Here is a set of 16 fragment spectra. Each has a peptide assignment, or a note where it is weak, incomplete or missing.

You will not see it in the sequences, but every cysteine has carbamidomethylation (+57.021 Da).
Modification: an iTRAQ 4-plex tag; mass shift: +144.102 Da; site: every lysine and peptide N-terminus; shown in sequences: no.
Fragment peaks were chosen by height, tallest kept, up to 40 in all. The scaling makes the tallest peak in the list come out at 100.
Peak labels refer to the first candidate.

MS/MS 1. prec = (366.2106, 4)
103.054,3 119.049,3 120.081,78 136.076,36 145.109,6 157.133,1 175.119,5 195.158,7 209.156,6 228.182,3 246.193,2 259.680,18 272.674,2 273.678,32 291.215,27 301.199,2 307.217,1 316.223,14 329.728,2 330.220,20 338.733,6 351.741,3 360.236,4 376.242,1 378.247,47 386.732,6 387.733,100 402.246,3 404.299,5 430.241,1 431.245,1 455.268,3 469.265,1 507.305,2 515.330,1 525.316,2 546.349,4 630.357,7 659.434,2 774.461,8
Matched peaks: 120.081 F immonium, 136.076 Y immonium, 145.109 intact tag, 209.156 b1++, 273.678 b2++, 291.215 y1+, 330.220 b3++, 360.236 y2-H2O+, 378.247 y2+, 387.733 b4++, 469.265 b5++, 507.305 y3-H2O+, 525.316 y3+, 546.349 b2+, 659.434 b3+, 774.461 b4+
Shortlist:
1. KELDYFSK, probability 90%
Chemical formula: C60[13C]9H108N13[15N]3O18 | Intensity explained: 79% | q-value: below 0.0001 | Precursor neutral mass: 1460.813 Da

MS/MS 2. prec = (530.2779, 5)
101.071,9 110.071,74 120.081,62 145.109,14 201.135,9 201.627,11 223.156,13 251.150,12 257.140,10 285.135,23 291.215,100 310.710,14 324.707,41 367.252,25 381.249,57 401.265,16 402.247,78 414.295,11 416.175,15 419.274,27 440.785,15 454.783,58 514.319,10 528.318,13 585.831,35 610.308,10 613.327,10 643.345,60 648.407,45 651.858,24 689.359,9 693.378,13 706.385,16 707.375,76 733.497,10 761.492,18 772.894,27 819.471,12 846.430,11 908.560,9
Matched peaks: 101.071 Q immonium, 110.071 H immonium, 120.081 F immonium, 145.109 intact tag, 201.627 y2-NH3++, 223.156 int(HI-CO), 251.150 int(HI), 257.140 int(FH-CO), 285.135 int(FH), 291.215 y1+, 324.707 b4++, 381.249 b5++, 401.265 y2-H2O+, 402.247 y2-NH3+, 414.295 b2+, 416.175 int(MFH), 419.274 y2+, 454.783 b6++, 528.318 b7++, 585.831 b8++, 610.308 b13+++, 643.345 b9++, 648.407 b4+, 689.359 y5-NH3+, 706.385 y5+, 707.375 b10++, 733.497 a5+, 761.492 b5+, 772.894 b11++, 819.471 y6+, 846.430 b12++, 908.560 b6+
Shortlist:
1. IRPHIFFDDQMFHIESAQK, probability 99%
Chemical formula: C116[13C]6H183N31[15N]2O31S | Intensity explained: 89% | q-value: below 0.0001 | Precursor neutral mass: 2646.353 Da

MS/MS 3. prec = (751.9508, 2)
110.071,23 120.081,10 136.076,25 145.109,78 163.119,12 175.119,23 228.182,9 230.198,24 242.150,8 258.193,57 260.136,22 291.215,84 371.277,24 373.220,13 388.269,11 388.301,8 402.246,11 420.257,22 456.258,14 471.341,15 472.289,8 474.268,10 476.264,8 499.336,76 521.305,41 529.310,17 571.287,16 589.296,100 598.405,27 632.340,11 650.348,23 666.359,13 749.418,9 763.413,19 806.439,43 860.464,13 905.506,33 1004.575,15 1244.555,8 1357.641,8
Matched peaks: 145.109 intact tag, 230.198 a1+, 242.150 int(IQ), 258.193 b1+, 291.215 y1+, 371.277 b2+, 402.246 y2-H2O+, 420.257 y2+, 471.341 a3+, 499.336 b3+, 521.305 y3+, 598.405 b4+, 632.340 y4-H2O+, 650.348 y4+, 749.418 y5+, 806.439 y6+, 905.506 y7+, 1004.575 y8+
Shortlist:
1. LIQVVGVETEK, probability 99%
Chemical formula: C62[13C]6H119N15[15N]2O20 | Intensity explained: 61% | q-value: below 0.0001 | Precursor neutral mass: 1501.887 Da

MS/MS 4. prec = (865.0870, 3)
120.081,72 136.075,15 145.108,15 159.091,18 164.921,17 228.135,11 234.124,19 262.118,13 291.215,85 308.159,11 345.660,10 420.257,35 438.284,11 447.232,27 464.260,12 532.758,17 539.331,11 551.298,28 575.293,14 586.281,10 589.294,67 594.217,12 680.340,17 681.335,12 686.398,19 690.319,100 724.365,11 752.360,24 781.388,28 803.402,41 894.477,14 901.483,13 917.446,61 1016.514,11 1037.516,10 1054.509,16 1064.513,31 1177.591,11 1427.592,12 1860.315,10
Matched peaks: 120.081 F immonium, 145.108 intact tag, 228.135 int(IN), 234.124 int(NF-CO), 262.118 int(NF), 291.215 y1+, 420.257 y2+, 447.232 b3+, 551.298 y3+, 575.293 b4+, 680.340 y4+, 690.319 b5+, 781.388 y5+, 803.402 b6+, 894.477 y6+, 917.446 b7+, 1054.509 y7+, 1064.513 b8+, 1177.591 b9+
Shortlist:
1. SSQQDINFINFTCLTEMEK, probability 99%
Chemical formula: C106[13C]6H177N27[15N]2O37S2 | Intensity explained: 66% | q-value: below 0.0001 | Precursor neutral mass: 2592.239 Da

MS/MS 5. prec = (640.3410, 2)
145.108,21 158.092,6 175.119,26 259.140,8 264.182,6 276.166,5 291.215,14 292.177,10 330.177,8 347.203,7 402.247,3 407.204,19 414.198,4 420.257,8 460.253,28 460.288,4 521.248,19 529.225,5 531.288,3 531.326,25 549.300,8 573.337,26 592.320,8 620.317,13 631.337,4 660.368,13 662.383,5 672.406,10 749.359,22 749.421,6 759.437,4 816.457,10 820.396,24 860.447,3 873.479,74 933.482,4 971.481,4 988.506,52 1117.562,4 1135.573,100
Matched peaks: 145.108 intact tag, 158.092 y1-NH3+, 175.119 y1+, 259.140 y2-NH3+, 264.182 a1+, 276.166 y2+, 292.177 b1+, 330.177 y3-NH3+, 347.203 y3+, 407.204 b2+, 460.288 y4+, 521.248 b4+, 531.326 y5+, 592.320 a5+, 620.317 b5+, 631.337 precursor-H2O++, 660.368 y6+, 749.359 b6+, 759.437 y7+, 816.457 y8+, 820.396 b7+, 873.479 y9+, 933.482 b8+, 971.481 y10-NH3+, 988.506 y10+
Shortlist:
1. FDGGVEAIATR, probability 99%
Chemical formula: C53[13C]3H90N15[15N]O18 | Intensity explained: 63% | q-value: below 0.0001 | Precursor neutral mass: 1278.667 Da

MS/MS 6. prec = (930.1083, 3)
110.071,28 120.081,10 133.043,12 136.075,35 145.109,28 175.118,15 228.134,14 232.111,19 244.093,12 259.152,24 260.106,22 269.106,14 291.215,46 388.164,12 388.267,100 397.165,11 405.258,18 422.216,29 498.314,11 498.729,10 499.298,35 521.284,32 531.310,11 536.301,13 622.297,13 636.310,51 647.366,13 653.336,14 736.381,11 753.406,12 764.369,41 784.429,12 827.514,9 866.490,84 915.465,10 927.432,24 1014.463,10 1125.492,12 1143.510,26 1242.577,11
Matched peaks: 110.071 H immonium, 133.043 C(cam) immonium, 136.075 Y immonium, 145.109 intact tag, 228.134 int(VQ), 232.111 int(VC-CO), 244.093 int(DQ), 259.152 b1+, 260.106 int(VC), 269.106 int(MH), 291.215 y1+, 388.164 int(CVQ), 388.267 y2+, 397.165 int(HMQ), 422.216 b2+, 498.314 y3-H2O+, 499.298 y3-NH3+, 521.284 b3+, 636.310 b4+, 647.366 y4+, 764.369 b5+, 784.429 y5+, 915.465 y6+, 927.432 b6+, 1014.463 b7+, 1125.492 b8-H2O+, 1143.510 b8+, 1242.577 b9+
Shortlist:
1. NYVDQYSEVCVQMLMHMQPK, probability 99%
Chemical formula: C115[13C]6H190N30[15N]2O35S4 | Intensity explained: 76% | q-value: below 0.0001 | Precursor neutral mass: 2787.303 Da

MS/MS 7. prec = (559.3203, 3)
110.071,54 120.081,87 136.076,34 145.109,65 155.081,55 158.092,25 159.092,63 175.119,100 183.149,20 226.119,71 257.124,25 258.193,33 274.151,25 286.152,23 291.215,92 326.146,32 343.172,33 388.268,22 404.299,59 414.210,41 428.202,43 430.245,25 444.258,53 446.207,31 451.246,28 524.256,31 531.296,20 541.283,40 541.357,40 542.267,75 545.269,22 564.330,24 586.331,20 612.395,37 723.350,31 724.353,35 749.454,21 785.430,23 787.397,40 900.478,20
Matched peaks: 145.109 intact tag, 291.215 y1+, 430.245 b3+, 451.246 y2+, 545.269 b4+, 564.330 y3+, 787.397 b6+, 900.478 b7+
Shortlist:
1. GDLDLELVLLCK, probability 99%
Chemical formula: C69[13C]6H130N16[15N]2O22S | Intensity explained: 19% | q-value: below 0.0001 | Precursor neutral mass: 1674.939 Da

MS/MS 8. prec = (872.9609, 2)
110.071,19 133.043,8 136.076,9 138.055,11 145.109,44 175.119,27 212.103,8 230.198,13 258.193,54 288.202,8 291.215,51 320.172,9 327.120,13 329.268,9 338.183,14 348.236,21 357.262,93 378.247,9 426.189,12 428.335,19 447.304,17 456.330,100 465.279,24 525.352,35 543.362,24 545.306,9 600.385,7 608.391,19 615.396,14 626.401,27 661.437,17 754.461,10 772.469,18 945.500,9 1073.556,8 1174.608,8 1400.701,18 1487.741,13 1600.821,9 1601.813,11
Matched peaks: 145.109 intact tag, 175.119 y1+, 230.198 a1+, 258.193 b1+, 288.202 y2+, 545.306 y4+, 945.500 y8+, 1073.556 y9+, 1174.608 y10+, 1400.701 y12+, 1487.741 y13+
Shortlist:
1. LSPETQSAIEQEIR, probability 99%
Chemical formula: C71[13C]3H125N20[15N]O27 | Intensity explained: 25% | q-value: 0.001 | Precursor neutral mass: 1743.907 Da

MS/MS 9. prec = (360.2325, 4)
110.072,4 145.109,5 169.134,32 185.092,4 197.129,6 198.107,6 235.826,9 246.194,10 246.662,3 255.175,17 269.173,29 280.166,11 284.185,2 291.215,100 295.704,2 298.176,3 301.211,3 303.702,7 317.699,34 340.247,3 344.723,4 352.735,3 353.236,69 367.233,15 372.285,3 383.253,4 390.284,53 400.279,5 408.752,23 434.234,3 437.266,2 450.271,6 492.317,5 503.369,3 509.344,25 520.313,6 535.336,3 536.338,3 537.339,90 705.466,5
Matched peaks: 110.072 H immonium, 145.109 intact tag, 169.134 int(PV-CO), 197.129 int(PV), 269.173 b3++, 280.166 int(PVT-H2O), 291.215 y1+, 298.176 int(PVT), 301.211 b1+, 317.699 b4++, 344.723 y5-NH3++, 353.236 y5++, 367.233 b5++, 372.285 a2+, 383.253 b2-NH3+, 390.284 y2+, 400.279 b2+, 408.752 b6-H2O++, 503.369 y3+, 509.344 a3+, 520.313 b3-NH3+, 537.339 b3+, 705.466 y5+
Shortlist:
1. RVHPVTTLVK, probability 99%
Chemical formula: C60[13C]6H116N18[15N]2O15 | Intensity explained: 86% | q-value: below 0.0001 | Precursor neutral mass: 1436.901 Da

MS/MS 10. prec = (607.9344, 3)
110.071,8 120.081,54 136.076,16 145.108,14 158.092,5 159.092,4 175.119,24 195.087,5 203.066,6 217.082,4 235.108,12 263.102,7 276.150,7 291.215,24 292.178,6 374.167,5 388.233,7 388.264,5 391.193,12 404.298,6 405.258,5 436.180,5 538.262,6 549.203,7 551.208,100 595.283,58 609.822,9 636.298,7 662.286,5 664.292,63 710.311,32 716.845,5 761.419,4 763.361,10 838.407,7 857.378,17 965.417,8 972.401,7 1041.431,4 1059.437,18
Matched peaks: 120.081 F immonium, 145.108 intact tag, 158.092 y1-NH3+, 175.119 y1+, 203.066 int(SD), 217.082 int(SE), 235.108 int(FS), 263.102 int(DF), 276.150 b1+, 374.167 y3-NH3+, 391.193 y3+, 436.180 b2+, 538.262 y4+, 551.208 b3+, 595.283 y5+, 636.298 y11++, 664.292 b4+, 710.311 y6+, 763.361 b5+, 857.378 y7+, 965.417 b7+, 972.401 y8+, 1041.431 y9-H2O+, 1059.437 y9+
Shortlist:
1. MCDLVSDFDGFSER, probability 99%
Chemical formula: C74[13C]3H116N19[15N]O27S2 | Intensity explained: 80% | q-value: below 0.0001 | Precursor neutral mass: 1820.781 Da

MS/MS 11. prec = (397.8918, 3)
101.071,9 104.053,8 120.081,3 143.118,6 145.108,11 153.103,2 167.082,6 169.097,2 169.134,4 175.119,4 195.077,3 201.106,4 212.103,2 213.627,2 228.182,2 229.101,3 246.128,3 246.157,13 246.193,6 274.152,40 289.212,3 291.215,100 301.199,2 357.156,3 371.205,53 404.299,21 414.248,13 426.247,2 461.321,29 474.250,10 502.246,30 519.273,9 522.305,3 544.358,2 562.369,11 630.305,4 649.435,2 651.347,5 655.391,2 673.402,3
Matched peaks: 101.071 Q immonium, 104.053 M immonium, 145.108 intact tag, 201.106 int(PM-CO), 229.101 int(PM), 246.157 a1+, 274.152 b1+, 291.215 y1+, 371.205 b2+, 404.299 y2+, 461.321 y3+, 474.250 a3+, 502.246 b3+, 544.358 y4-H2O+, 562.369 y4+, 630.305 b4+, 673.402 y5-NH3+
Shortlist:
1. EPMQTGIK, probability 70%
2. EPMQTGLK, probability 30%
Leucine and isoleucine cannot be told apart here.
Precursor neutral mass: 1190.654 Da

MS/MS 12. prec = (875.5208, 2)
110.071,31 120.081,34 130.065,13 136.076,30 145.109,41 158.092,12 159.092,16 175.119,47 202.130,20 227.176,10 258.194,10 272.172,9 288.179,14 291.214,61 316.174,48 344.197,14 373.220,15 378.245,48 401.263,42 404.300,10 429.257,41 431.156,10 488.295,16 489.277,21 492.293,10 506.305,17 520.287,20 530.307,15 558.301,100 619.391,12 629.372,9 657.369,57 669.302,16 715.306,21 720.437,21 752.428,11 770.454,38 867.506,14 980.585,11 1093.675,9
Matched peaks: 120.081 F immonium, 145.109 intact tag, 202.130 b1+, 227.176 int(LL), 288.179 a2+, 291.214 y1+, 316.174 b2+, 378.245 y2+, 401.263 a3+, 429.257 b3+, 488.295 y3-H2O+, 489.277 y3-NH3+, 506.305 y3+, 530.307 a4+, 558.301 b4+, 619.391 y4+, 629.372 a5+, 657.369 b5+, 720.437 y5+, 770.454 b6+, 867.506 y6+, 980.585 y7+, 1093.675 y8+
Shortlist:
1. GNLEVLLFTIQSK, probability 99%
Chemical formula: C75[13C]6H136N18[15N]2O22 | Intensity explained: 70% | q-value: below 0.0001 | Precursor neutral mass: 1749.027 Da

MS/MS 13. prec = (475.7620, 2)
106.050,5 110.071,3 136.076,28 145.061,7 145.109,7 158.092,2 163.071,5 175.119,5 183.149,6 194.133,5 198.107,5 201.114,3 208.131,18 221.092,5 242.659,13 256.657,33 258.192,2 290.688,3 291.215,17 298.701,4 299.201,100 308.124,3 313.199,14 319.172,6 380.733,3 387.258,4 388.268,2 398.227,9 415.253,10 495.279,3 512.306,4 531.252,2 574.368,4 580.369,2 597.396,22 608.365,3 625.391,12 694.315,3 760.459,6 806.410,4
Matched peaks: 106.050 y1+, 136.076 Y immonium, 145.061 y2-H2O+, 145.109 intact tag, 163.071 y2+, 308.124 y3-H2O+, 313.199 b4++, 387.258 a2+, 398.227 b2-NH3+, 415.253 b2+, 495.279 b3-NH3+, 512.306 b3+, 597.396 a4+, 608.365 b4-NH3+, 625.391 b4+
Shortlist:
1. RNPIYGS, probability 99%
Chemical formula: C39[13C]3H67N12[15N]O12 | Intensity explained: 35% | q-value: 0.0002 | Precursor neutral mass: 949.509 Da

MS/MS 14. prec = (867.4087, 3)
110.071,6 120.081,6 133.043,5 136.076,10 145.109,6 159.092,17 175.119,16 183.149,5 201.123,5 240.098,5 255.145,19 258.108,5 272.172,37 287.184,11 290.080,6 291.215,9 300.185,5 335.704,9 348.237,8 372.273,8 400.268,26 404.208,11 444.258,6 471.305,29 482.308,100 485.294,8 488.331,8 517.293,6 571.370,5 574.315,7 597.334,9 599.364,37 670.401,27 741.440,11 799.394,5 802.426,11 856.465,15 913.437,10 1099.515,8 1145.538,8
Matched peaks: 133.043 C(cam) immonium, 145.109 intact tag, 159.092 W immonium, 175.119 y1+, 240.098 int(EQ-H2O), 255.145 y2-NH3+, 258.108 int(EQ), 272.172 y2+, 287.184 b2+, 290.080 int(CE), 372.273 a3+, 400.268 b3+, 471.305 b4+, 482.308 y4+, 571.370 a5+, 597.334 y5+, 599.364 b5+, 670.401 b6+, 741.440 b7+, 799.394 y7+, 856.465 b8+, 913.437 y8+, 1099.515 y9+, 1145.538 b10+
Shortlist:
1. AALAQAADCEVEQWNSDDPIPR, probability 99%
Chemical formula: C107[13C]3H170N31[15N]O39S | Intensity explained: 78% | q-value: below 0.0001 | Precursor neutral mass: 2599.204 Da

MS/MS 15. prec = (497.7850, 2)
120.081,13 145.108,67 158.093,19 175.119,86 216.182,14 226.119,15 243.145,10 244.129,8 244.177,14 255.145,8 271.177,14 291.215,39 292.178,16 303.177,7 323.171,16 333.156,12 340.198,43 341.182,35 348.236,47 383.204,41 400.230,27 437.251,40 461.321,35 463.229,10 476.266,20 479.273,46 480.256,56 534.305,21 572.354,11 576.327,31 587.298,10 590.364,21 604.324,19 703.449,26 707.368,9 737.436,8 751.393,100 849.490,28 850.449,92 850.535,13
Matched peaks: 120.081 F immonium, 145.108 intact tag, 158.093 y1-NH3+, 175.119 y1+, 216.182 a1+, 244.177 b1+, 271.177 y2-NH3+, 333.156 int(FQG), 476.266 y4+, 576.327 b4+, 587.298 y5-NH3+, 604.324 y5+, 707.368 b5+, 751.393 y6+
Shortlist:
1. VFQGMLR, probability 99%
Chemical formula: C42[13C]3H75N12[15N]O10S | Intensity explained: 37% | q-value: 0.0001 | Precursor neutral mass: 993.555 Da

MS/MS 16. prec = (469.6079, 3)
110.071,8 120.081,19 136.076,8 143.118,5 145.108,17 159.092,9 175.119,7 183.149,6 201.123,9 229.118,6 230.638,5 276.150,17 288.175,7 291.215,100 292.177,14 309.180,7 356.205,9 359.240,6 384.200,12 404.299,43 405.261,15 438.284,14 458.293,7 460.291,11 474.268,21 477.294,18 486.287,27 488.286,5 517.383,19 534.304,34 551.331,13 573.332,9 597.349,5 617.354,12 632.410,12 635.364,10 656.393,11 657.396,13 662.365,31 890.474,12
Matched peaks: 120.081 F immonium, 145.108 intact tag, 175.119 y1+, 359.240 b2+, 460.291 y4+, 474.268 b3+, 573.332 b4+
Shortlist:
1. TLDVFNITIAR, probability 90%
Chemical formula: C61[13C]3H107N16[15N]O18 | Intensity explained: 15% | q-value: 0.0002 | Precursor neutral mass: 1405.802 Da

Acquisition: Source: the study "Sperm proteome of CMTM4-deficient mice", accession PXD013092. The analysed material came from Mus musculus. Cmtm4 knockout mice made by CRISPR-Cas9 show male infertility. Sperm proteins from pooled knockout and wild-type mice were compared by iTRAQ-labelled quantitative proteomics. Recorded for this sample: material: sperm; itraq mix: Cmtm4 knockout and wild type. Proteins were proteolysed with trypsin. Which instrument? Q Exactive.